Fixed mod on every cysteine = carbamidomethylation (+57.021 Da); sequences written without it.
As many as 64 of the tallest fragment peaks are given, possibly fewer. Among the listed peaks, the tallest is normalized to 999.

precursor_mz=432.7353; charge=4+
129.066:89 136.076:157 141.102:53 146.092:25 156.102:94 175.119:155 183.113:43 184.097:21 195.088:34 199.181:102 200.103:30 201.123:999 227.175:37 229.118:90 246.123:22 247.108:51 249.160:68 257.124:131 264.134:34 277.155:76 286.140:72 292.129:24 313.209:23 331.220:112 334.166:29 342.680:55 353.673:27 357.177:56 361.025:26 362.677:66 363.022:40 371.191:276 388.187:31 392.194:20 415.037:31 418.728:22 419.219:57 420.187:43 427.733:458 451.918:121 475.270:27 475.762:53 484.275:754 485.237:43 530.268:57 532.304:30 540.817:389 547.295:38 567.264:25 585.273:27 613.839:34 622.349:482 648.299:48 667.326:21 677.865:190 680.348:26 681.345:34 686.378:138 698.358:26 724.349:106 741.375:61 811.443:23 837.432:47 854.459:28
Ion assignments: {"y(1)": 175.119, "y(2)": 331.220, "y(4)": 547.295, "y(5)++": 342.680, "y(6)": 741.375, "y(6)++": 371.191, "y(7)": 854.459, "y(7)++": 427.733, "y(8)++": 484.275, "y(9)++": 540.817, "y(10)++": 622.349, "y(11)++": 686.378, "b(2)": 229.118, "b(3)": 286.140, "b(4)": 357.177, "b(5)": 485.237, "b(6)": 648.299, "y(2)-H2O": 313.209, "y(4)-NH3": 530.268, "y(5)-NH3": 667.326, "y(5)-NH3++": 334.166, "y(6)-NH3": 724.349, "y(6)-NH3++": 362.677, "y(7)-NH3": 837.432, "y(7)-H2O++": 418.728, "y(7)-NH3++": 419.219, "y(8)-H2O++": 475.270, "y(8)-NH3++": 475.762, "y(9)-NH3++": 532.304, "y(10)-NH3++": 613.839, "y(11)-NH3++": 677.865, "a(2)": 201.123, "GA internal": 129.066, "GH internal": 195.088, "II-CO internal": 199.181, "AQ internal": 200.103, "II internal": 227.175, "YI-CO internal": 249.160, "GAQ internal": 257.124, "QY-CO internal": 264.134, "YI internal": 277.155, "QY internal": 292.129, "GAQY internal": 420.187, "imm(Y)": 136.076}
Top hit: DIGAQYIIIGHSERR, probability 99%
Theoretical neutral mass: 1726.9115 Da
Bonds covered: 12 of 14
Source protein: Triosephosphate isomerase (tpiA, P0A860)
Location: 85-99
Protein's organism: Escherichia coli

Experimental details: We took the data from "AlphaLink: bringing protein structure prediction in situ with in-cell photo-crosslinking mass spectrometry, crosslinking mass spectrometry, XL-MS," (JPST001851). Sample species: Escherichia coli. Sample details: run type: fraction series; strain: K12; material: cells; treatment: photo-leucine labelling and in-cell UV crosslinking; dose: 0.75 mM photo-leucine; time: 22 h growth; medium: M9 minimal medium with 0.2% glucose; extract: membrane fraction, crosslinked peptides enriched by SCX and SEC; fraction: SCX20_SEC10. Proteins were digested with trypsin. Acquisition was done on Orbitrap Fusion Lumos.